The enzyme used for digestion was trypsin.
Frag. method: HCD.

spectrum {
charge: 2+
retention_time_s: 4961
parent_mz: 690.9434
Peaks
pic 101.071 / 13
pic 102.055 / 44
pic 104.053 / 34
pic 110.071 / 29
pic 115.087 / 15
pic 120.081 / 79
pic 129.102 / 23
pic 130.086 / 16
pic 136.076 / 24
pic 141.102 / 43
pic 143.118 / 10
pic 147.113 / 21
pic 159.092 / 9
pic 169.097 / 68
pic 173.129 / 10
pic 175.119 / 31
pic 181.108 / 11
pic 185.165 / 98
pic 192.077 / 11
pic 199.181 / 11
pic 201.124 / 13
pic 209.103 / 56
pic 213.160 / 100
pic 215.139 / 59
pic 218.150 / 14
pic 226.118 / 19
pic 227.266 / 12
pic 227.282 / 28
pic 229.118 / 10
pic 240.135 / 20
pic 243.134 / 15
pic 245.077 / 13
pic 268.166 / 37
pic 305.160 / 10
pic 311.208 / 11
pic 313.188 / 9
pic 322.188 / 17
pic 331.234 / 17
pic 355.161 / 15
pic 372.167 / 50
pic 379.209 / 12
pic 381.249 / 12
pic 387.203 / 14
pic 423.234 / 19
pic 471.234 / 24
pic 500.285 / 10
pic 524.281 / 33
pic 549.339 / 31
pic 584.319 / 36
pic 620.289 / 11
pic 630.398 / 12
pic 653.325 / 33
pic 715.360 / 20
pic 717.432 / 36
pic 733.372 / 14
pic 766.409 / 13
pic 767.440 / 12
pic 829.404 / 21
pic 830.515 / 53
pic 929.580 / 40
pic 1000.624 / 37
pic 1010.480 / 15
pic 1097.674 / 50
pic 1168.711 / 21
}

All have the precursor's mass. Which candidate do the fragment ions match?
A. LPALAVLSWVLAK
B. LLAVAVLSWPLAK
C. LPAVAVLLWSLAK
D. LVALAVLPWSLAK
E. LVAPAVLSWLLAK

Candidate E. Ion matches (b and y): 3 for A, 3 for B, 8 for C, 7 for D and 13 for E.

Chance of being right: 90%
Annotation: y1 +K (147.113); y2 +A (218.150); y3 +L (331.234); y5 +WL (630.398); y6 +S (717.432); y7 +L (830.515); y8 +V (929.580); y9 +A (1000.624); y10 +P (1097.674); y10++ (549.339); y11 +A (1168.711); b2 +LV (213.160); b4 +AP (381.249); y1-H2O (129.102); y1-NH3 (130.086); y2-NH3 (201.124); a2 (185.165); internal APA (240.135); internal VAP (268.166); internal LSW (387.203); internal LSWL (500.285); imm(W) (159.092)